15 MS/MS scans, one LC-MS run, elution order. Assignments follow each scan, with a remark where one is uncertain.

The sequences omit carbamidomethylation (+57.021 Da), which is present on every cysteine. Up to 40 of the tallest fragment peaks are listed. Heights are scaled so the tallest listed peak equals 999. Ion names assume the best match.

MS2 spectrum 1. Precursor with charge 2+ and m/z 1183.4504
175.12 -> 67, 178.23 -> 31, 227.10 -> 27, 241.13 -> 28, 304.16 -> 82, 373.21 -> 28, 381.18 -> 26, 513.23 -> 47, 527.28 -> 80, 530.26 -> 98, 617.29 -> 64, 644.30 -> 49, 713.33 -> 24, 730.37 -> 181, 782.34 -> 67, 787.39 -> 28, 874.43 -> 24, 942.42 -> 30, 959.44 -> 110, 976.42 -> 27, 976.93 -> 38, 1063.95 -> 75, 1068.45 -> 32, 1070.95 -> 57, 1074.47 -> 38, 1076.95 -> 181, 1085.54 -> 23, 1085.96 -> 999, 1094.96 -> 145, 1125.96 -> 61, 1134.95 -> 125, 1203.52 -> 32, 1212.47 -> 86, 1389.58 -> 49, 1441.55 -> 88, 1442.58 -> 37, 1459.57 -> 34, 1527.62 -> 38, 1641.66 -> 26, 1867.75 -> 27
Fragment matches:
y3 +PEK	373.21
y5 +PG	527.28
y19 2+	976.42
y19 2+ 13C	976.93
Rank 1: CSS(ph)PVDMDHSNAEGGQSPGPEK
ID confidence: very low, 25%
Alternatives: CSSPVDMDHSNAEGGQS(ph)PGPEK [very low, 25%]; CS(ph)SPVDMDHSNAEGGQSPGPEK [very low, 5%]
The site of the modification is ambiguous.
Observed mass: 2364.886 Da

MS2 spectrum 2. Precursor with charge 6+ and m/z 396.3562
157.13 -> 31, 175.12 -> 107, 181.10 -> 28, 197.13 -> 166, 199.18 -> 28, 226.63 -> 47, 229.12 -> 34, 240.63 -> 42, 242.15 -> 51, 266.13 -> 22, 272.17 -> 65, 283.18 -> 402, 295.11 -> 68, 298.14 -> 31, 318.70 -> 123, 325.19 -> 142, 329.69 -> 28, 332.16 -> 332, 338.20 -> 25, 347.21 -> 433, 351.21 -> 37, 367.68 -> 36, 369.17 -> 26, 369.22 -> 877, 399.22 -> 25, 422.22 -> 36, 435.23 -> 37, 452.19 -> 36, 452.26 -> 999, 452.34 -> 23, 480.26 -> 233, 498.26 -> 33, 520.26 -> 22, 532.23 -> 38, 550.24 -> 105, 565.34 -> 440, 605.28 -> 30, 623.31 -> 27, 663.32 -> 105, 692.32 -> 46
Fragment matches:
y1 +R	175.12
y2 +P	272.17
y5 +PFM(ox)	663.32
y5 2+	332.16
b2 +LQ	242.15
b4 +TH	480.26
b4 2+	240.63
b5 2+ +D	298.14
b3-H2O	325.19
a4	452.26
Rank 1: LQTHDESSLPLPQPS(ph)PFM(ox)PR
ID confidence: low, 40%
Alternatives: LQTHDESS(ph)LPLPQPSPFM(ox)PR [very low, 30%]; LQTHDES(ph)SLPLPQPSPFM(ox)PR [very low, 15%]
The site of the modification is ambiguous.
Protein's organism: Mus musculus; Observed mass: 2372.094 Da

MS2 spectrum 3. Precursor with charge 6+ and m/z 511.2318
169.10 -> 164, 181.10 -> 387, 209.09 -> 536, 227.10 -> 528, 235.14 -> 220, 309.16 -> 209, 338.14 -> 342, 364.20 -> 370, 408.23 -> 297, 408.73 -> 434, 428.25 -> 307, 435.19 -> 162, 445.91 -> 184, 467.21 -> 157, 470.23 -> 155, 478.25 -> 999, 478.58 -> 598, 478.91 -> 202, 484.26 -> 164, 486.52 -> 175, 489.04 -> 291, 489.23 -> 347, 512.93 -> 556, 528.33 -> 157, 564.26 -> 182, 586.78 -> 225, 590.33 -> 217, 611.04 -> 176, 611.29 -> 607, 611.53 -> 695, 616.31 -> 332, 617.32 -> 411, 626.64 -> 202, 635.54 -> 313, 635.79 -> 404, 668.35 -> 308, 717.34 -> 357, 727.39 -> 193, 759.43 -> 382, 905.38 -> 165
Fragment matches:
y5	590.33
y6 +H	727.39
y6 2+	364.20
y7 2+ +K	428.25
y13 3+	512.93
y16 3+ +PED	626.64
b2 +EP	227.10
b2-H2O	209.09
b3-H2O	338.14
b4-H2O	435.19
Rank 1: EPEPAPPYHS(ph)PEDSRDHADKHGCIIK
ID confidence: low, 45%
Alternatives: EPEPAPPYHSPEDS(ph)RDHADKHGCIIK [very low, 10%]
The site of the modification is ambiguous.
Observed mass: 3061.347 Da

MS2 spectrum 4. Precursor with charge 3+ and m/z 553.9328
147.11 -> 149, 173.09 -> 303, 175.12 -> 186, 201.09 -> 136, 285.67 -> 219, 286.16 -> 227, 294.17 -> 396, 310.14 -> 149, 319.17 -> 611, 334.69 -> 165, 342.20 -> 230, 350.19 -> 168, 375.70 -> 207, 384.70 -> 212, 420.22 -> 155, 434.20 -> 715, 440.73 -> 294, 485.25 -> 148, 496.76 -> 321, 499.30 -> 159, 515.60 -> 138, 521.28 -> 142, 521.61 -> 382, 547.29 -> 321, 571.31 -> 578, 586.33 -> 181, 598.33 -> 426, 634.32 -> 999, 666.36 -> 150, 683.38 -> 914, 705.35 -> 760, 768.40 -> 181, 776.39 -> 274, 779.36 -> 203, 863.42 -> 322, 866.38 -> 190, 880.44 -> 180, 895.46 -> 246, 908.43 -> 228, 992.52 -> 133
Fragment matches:
y1 +R	175.12
y3 +GS	319.17
y4 +D	434.20
y5 +I	547.29
y6 +S	634.32
y7 +A	705.35
y8 +A	776.39
y9 +S	863.42
b5-H3PO4	485.25
b6-H3PO4	598.33
b7-H3PO4 2+	350.19
b8-H2O	866.38
int TA	173.09
Rank 1: SRTAS(ph)LTSAASIDGSR
ID confidence: low, 45%
Alternatives: S(ph)RTASLTSAASIDGSR [very low, 30%]; SRT(ph)ASLTSAASIDGSR [very low, 15%]
The site of the modification is ambiguous.
Protein's organism: Mus musculus; Observed mass: 1658.777 Da

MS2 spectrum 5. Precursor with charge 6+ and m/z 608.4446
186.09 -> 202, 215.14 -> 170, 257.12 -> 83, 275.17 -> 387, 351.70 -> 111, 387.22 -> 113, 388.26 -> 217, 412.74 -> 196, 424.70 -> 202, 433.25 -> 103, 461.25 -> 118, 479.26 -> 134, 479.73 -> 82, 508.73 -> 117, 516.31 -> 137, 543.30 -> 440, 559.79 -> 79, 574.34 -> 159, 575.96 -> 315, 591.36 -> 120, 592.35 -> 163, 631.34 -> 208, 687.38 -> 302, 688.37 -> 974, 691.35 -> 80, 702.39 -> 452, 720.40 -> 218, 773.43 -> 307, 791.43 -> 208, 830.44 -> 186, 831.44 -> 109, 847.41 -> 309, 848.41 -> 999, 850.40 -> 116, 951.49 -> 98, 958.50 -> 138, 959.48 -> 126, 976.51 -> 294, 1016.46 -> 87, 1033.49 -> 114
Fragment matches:
y11	951.49
Rank 1: AEPEKS(ph)EGAAEEQPEPAPAPEQEAAAPGPAAGGEAPK
ID confidence: low, 60%
Observed mass: 3644.624 Da
Likely also present: EIVHIQAGQCGNQIGAK [z=3] - y3 275.17, y4 388.26, b4 479.26, y5 516.31, y7 687.38, b6 720.40, y8 847.41

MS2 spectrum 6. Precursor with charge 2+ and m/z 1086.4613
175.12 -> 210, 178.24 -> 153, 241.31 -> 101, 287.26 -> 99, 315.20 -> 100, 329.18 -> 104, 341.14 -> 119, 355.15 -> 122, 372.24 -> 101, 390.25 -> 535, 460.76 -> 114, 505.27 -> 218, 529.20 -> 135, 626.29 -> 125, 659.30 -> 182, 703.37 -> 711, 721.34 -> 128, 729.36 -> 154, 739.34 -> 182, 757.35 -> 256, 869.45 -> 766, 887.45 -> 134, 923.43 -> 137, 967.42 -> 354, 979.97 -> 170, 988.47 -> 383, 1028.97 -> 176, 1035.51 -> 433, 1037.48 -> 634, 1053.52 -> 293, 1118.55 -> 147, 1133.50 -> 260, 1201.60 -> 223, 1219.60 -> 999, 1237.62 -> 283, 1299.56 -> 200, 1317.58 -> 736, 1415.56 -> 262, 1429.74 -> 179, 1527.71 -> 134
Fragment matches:
y1 +R	175.12
y3 +SK	390.25
y4 +D	505.27
y6 +PT	703.37
y8 +PS(ph)	967.42
y12	1415.56
b8	757.35
y8-H3PO4	869.45
y10-H3PO4	1133.50
y12-H3PO4	1317.58
y12-H3PO4 2+	659.30
y14-H3PO4	1527.71
b6-H2O	529.20
b8-H2O	739.34
b10-H2O	923.43
a8	729.36
Rank 1: MGPSSSPIPSPS(ph)PS(ph)PTDSKR
ID confidence: low, 55%
Alternatives: MGPSSSPIPS(ph)PSPS(ph)PTDSKR [very low, 30%]
The site of the modification is ambiguous.
Protein's organism: Mus musculus; Observed mass: 2170.908 Da

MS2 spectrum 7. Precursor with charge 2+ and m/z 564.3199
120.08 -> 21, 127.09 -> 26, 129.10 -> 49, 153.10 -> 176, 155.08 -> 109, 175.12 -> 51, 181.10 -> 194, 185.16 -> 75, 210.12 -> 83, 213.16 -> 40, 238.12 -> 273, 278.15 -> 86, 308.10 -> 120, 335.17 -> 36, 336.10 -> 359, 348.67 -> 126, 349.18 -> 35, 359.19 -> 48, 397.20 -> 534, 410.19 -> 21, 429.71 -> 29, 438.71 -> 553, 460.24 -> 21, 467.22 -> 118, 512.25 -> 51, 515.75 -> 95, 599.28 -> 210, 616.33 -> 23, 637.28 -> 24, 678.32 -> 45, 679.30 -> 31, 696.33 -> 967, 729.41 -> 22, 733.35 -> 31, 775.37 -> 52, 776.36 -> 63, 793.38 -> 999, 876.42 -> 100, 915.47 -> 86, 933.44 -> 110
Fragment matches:
y3 +PDK	359.19
y4 +T	460.24
y6 +GV	616.33
y7 +L	729.41
y9 +AD	915.47
b2 +VL	213.16
y1-H2O	129.10
a2	185.16
Rank 1: VLADLGVTPDK
ID confidence: fairly high, 90%
Modified residues: none; Calculated monoisotopic mass: 1126.6234 Da; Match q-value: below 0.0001; Protein's organism: Mus musculus; Observed mass: 1126.625 Da

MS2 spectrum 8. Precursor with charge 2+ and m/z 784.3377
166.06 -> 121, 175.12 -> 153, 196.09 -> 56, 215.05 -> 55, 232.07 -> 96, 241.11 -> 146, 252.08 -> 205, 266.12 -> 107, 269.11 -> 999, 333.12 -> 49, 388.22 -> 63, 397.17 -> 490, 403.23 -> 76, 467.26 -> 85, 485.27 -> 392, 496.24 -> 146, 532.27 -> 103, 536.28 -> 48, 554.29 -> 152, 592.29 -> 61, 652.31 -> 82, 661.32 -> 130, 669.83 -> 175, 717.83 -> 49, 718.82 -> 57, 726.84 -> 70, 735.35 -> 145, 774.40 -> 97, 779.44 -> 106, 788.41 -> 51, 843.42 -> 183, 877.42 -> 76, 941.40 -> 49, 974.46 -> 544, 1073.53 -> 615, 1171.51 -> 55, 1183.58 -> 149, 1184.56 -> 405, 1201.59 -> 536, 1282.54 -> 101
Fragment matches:
y1 +R	175.12
y3 +VE	403.23
y4 +E	532.27
y5 +E	661.32
y6 +I	774.40
y7 +S(ph)	941.40
y9 +VM	1171.51
y11 2+ +HQ	718.82
b2 +MH	269.11
b3 +Q	397.17
b4 +V	496.24
y7-H3PO4	843.42
y8-H3PO4	974.46
y9-H3PO4	1073.53
y10-H3PO4	1201.59
y10-NH3	1282.54
y11-H3PO4 2+	669.83
a2	241.11
precursor-H3PO4 2+	735.35
int HQ	266.12
Rank 1: MHQVMS(ph)IEEVER
ID confidence: high, 99%
Modified residues: phosphorylation on S6; Calculated monoisotopic mass: 1566.6572 Da; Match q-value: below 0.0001; Protein's organism: Mus musculus; Observed mass: 1566.661 Da

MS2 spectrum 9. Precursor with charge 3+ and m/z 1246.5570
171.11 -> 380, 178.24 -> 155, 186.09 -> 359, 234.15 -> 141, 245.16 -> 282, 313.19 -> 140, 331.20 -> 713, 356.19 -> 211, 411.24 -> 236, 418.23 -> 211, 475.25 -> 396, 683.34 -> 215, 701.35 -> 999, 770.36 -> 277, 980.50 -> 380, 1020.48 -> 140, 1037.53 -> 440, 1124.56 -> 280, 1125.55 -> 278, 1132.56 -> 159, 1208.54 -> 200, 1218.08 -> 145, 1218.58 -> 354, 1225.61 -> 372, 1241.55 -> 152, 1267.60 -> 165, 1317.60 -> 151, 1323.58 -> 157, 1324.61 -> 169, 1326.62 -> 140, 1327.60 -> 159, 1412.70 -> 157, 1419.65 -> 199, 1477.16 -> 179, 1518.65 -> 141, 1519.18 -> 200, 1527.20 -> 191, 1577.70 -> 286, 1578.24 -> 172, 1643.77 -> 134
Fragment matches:
y2 +SK	234.15
y3 +P	331.20
y4 +S	418.23
y5 +G	475.25
y7 +PE	701.35
y13	1323.58
b2 +GL	171.11
b4 +GQ	356.19
y3-H2O	313.19
y7-H2O	683.34
y8-H3PO4	770.36
y10-H3PO4	980.50
y11-H3PO4	1037.53
y12-H3PO4	1124.56
y13-H3PO4	1225.61
y24-H3PO4 2+	1218.08
int GQ	186.09
y24-H3PO4 2+ 13C	1218.58
Rank 1: GLGQMTTNADTDGDSYKDKTESVTSGPLS(ph)PEGSPSK
ID confidence: fairly high, 90%
Modified residues: phosphorylation on S29; Calculated monoisotopic mass: 3736.6299 Da; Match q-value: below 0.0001; Protein's organism: Mus musculus; Observed mass: 3736.649 Da

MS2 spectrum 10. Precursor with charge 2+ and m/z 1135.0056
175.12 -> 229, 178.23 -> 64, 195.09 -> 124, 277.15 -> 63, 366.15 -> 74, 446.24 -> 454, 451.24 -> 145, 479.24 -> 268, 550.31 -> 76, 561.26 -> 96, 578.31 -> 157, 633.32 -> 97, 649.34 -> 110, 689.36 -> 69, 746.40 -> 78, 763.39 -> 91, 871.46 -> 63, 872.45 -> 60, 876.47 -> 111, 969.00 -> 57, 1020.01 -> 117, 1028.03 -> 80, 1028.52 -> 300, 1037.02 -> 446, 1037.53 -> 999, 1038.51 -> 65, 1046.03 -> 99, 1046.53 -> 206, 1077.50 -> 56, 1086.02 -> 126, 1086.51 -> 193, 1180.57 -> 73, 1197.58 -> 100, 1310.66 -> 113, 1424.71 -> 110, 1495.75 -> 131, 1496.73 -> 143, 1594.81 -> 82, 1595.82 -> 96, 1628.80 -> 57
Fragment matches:
y1 +R	175.12
y4 +GVD	446.24
y5 +D	561.26
y6 +K	689.36
b2 +HG	195.09
b5 +GGG	366.15
b6 +I	479.24
b7 +V	578.31
b8 +A	649.34
b9 +N	763.39
b10 +L	876.47
y8-H3PO4	871.46
a6	451.24
a7	550.31
precursor-H3PO4 2+	1086.02
Rank 1: HGGGGIVANLS(ph)EQS(ph)LKDGVDR
ID confidence: high, 99%
Modified residues: phosphorylation on S11 and phosphorylation on S14; Calculated monoisotopic mass: 2267.9937 Da; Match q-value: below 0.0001; Protein's organism: Mus musculus; Observed mass: 2267.997 Da

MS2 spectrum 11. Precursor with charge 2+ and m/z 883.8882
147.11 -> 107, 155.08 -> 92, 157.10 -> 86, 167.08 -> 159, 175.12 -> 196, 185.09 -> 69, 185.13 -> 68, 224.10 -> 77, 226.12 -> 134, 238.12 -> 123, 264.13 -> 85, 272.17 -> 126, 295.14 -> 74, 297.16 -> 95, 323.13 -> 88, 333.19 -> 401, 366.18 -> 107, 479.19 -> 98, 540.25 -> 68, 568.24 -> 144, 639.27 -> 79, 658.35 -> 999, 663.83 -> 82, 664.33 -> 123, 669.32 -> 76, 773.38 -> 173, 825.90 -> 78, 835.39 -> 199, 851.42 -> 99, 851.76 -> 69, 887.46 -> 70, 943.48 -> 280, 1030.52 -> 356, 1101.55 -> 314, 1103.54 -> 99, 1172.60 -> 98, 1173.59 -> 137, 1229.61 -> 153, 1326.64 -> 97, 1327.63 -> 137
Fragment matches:
y1 +R	175.12
y3 +SA	333.19
y6 +PLD	658.35
y7 +D	773.38
y9 +GL	943.48
y10 +S	1030.52
y11 +A	1101.55
y12 +A	1172.60
y13 +G	1229.61
y14 2+ +P	663.83
b7-H3PO4	568.24
b8-H3PO4	639.27
int PG	155.08
int PGA	226.12
int PGAA	297.16
Rank 1: DSAS(ph)PGAASGLDPLDSAR
ID confidence: fairly high, 90%
Alternatives: DS(ph)ASPGAASGLDPLDSAR [very low, 5%]
The site of the modification is ambiguous.
Modified residues: phosphorylation on S4; Calculated monoisotopic mass: 1765.7520 Da; Protein's organism: Mus musculus; Observed mass: 1765.762 Da

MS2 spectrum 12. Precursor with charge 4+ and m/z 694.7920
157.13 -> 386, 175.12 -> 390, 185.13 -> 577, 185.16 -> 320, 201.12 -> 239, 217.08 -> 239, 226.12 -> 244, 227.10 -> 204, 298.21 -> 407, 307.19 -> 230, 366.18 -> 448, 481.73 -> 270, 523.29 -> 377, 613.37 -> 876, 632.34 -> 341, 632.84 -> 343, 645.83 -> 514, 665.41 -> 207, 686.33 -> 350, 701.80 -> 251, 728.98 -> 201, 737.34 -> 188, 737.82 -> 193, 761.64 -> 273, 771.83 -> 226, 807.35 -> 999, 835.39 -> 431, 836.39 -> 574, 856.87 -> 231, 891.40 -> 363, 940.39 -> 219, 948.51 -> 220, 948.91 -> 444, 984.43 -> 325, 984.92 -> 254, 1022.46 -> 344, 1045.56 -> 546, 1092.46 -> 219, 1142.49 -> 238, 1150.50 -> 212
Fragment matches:
y1 +R	175.12
y7 2+	481.73
y11 2+	701.80
b2 +LA	185.13
b3 +L	298.21
y13-H3PO4 2+	771.83
y14-H3PO4 2+	807.35
a2	157.13
Rank 1: LALVTDADS(ph)VAS(ph)AMHGDSHDRYER
ID confidence: medium, 80%
Alternatives: LALVT(ph)DADSVAS(ph)AMHGDSHDRYER [very low, 10%]
The site of the modification is ambiguous.
Protein's organism: Mus musculus; Observed mass: 2775.139 Da

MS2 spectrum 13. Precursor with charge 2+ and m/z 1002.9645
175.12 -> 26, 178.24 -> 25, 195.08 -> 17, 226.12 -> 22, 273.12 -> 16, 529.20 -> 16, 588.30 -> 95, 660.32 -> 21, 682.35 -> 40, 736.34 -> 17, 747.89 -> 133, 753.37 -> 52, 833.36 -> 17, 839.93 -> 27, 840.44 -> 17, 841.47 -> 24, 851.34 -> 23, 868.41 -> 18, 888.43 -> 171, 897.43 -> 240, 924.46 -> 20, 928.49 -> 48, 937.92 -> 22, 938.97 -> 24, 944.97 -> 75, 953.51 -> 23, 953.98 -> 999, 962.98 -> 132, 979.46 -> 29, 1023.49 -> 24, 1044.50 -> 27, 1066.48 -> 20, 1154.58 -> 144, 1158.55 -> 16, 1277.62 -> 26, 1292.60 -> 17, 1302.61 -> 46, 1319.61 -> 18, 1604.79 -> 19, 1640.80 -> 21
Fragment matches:
y5	588.30
y7 +PR	841.47
y8 +S	928.49
y10 +PE	1154.58
y13 2+ +PSR	747.89
b3 +SGQ	273.12
b8	851.34
b8-H3PO4	753.37
b10-H3PO4	979.46
b11-H3PO4	1066.48
b13-H3PO4 2+	660.32
b17-H3PO4 2+	888.43
precursor-H3PO4 2+	953.98
Rank 1: SGQAS(ph)PSRPESPRPPFDL
ID confidence: fairly high, 85%
Modified residues: phosphorylation on S5; Calculated monoisotopic mass: 2003.9102 Da; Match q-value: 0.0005; Observed mass: 2003.914 Da

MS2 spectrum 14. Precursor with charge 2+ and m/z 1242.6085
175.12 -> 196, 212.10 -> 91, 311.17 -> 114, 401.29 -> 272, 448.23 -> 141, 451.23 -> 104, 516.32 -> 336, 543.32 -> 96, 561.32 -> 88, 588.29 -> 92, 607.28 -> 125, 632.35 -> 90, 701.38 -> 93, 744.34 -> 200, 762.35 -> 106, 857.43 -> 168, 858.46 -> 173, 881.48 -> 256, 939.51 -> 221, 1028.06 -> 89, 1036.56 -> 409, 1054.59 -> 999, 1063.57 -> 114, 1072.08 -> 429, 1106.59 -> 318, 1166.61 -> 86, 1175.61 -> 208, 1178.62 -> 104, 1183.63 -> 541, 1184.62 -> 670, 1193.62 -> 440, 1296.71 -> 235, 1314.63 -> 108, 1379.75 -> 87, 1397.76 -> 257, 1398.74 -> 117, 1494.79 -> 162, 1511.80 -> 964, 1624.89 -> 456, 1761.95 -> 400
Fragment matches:
y1 +R	175.12
y3 +LI	401.29
y4 +D	516.32
y9	1054.59
y10 +E	1183.63
y11 +I	1296.71
y12 +T	1397.76
y13 +N	1511.80
y14 +I	1624.89
y15 +H	1761.95
y15 2+	881.48
y18 2+ +PNV	1036.56
y19 2+ +A	1072.08
y10-NH3	1166.61
y12-H2O	1379.75
y13-NH3	1494.79
y19-NH3 2+	1063.57
y20-H3PO4 2+	1106.59
b8-H3PO4	762.35
precursor-H3PO4 2+	1193.62
int PN	212.10
int PNV	311.17
int PNVH	448.23
Rank 1: SSS(ph)APNVHINTIEPVNIDDLIR
ID confidence: medium, 75%
Alternatives: S(ph)SSAPNVHINTIEPVNIDDLIR [very low, 20%]
The site of the modification is ambiguous.
Protein's organism: Mus musculus; Observed mass: 2483.202 Da

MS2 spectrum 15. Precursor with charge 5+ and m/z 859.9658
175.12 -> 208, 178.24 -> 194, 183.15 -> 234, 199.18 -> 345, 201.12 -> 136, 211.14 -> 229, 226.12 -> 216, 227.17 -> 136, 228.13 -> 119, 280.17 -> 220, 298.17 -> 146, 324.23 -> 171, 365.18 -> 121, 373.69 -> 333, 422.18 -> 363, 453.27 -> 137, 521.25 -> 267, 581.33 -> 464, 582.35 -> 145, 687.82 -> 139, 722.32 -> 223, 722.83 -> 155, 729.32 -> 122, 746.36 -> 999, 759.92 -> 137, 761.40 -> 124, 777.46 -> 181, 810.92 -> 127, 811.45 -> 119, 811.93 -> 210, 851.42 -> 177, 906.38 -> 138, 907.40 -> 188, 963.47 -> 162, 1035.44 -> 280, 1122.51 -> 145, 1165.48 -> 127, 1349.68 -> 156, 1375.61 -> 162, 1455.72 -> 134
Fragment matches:
y1 +R	175.12
y3 +SC	422.18
y4 +V	521.25
y6 +PQ	746.36
y6 2+	373.69
y7 +C	906.38
y8 +E	1035.44
y11 2+ +PLE	687.82
b2 +LI	227.17
b3 +P	324.23
y6-NH3	729.32
y6-NH3 2+	365.18
y12-H3PO4 2+	722.32
a2	199.18
int IP-CO	183.15
int VT	201.12
int IP	211.14
int QP	226.12
int QV	228.13
int PVT-H2O	280.17
int PVT	298.17
int PLLEQ	581.33
Rank 1: LIPLLEQPVTEDDS(ph)EEEFFDAPCS(ph)PLEECPQVSCR
ID confidence: low, 55%
Alternatives: LIPLLEQPVT(ph)EDDSEEEFFDAPCS(ph)PLEECPQVSCR [very low, 35%]
The site of the modification is ambiguous.
Protein's organism: Mus musculus; Observed mass: 4294.793 Da

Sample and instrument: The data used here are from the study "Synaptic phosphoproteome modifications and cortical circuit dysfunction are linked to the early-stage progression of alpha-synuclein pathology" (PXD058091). The specimen is from Mus musculus. Sample details: strain: C57; material: sensorimotor cortex homogenate; treatment: alpha-synuclein preformed fibrils; time: 3 months post-injection; extract: phosphopeptide enrichment (PolyMAC). The protease used was trypsin. Peptides were fragmented with HCD and the spectra were recorded on Orbitrap Fusion Lumos.